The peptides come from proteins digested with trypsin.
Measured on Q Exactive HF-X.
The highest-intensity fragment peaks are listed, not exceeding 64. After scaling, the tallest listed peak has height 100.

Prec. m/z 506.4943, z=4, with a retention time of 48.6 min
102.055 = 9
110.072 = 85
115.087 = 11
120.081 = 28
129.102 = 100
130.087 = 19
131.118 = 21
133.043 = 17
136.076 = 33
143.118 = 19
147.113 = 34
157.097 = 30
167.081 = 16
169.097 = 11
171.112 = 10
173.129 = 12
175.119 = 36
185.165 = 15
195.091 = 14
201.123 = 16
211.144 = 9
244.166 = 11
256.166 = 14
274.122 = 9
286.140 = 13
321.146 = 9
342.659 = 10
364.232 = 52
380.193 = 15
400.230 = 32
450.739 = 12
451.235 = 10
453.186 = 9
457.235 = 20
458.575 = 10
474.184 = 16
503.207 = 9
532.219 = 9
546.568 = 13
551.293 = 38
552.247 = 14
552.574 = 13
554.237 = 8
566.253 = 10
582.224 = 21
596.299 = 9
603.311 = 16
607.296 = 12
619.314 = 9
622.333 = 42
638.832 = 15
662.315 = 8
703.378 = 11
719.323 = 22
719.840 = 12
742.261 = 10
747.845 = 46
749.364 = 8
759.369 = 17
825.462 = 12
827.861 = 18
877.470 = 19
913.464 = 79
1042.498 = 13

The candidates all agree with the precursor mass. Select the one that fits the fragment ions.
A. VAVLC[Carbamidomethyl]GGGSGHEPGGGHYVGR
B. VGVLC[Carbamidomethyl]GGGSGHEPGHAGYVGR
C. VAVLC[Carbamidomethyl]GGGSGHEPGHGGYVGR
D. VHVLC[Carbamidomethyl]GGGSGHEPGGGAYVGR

B

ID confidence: 99%
Ions assigned:
129.102: a2
110.072: imm H
913.464: y9
747.845: y16++
622.333: y6
551.293: y5
175.119: y1
136.076: imm Y
157.097: b2
457.235: y9++
827.861: y17++
133.043: imm C(cam)
380.193: y7++
256.166: b3
552.247: y17+++
1042.498: y10
102.055: imm E
274.122: int LC[Carbamidomethyl]
662.315: y13++